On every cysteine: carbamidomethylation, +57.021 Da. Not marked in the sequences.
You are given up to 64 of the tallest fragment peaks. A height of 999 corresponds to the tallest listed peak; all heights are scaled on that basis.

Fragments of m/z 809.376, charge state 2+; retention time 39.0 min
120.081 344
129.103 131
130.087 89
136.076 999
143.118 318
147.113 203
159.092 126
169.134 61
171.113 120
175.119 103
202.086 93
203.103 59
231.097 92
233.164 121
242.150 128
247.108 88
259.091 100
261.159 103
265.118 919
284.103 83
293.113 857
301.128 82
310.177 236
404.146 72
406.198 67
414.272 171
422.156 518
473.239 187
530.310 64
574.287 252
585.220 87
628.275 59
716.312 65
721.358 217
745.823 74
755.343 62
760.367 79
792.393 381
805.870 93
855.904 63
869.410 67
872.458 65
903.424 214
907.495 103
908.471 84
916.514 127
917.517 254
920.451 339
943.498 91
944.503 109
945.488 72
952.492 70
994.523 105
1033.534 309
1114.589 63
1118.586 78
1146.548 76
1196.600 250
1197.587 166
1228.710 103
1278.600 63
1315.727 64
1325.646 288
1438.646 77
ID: YEEYLQAFTYYK 99%
Formula: C79H104N14O23
Calculated monoisotopic mass: 1616.7399 Da
Matched intensity: 65%
Annotated peaks: [(120.08, "immonium F"), (129.10, "y1-H2O"), (130.09, "y1-NH3"), (136.08, "immonium Y"), (147.11, "y1"), (231.10, "EE-CO internal"), (242.15, "LQ internal"), (259.09, "EE internal"), (265.12, "a2"), (293.11, "b2"), (310.18, "y2"), (404.15, "b3-H2O"), (406.20, "EYL internal"), (422.16, "b3"), (473.24, "y3"), (574.29, "y4"), (585.22, "b4"), (721.36, "y5"), (792.39, "y6"), (903.42, "y7-NH3"), (920.45, "y7"), (1033.53, "y8"), (1196.60, "y9"), (1325.65, "y10")]

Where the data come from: Sample: Homo sapiens. Recorded for this sample: run type: fraction series; strain: Hep3B; material: cells; health: hepatocellular carcinoma; method: Q Exactive, data-dependent LC-MS/MS; fraction: fraction 11. Spectra were acquired by HCD fragmentation.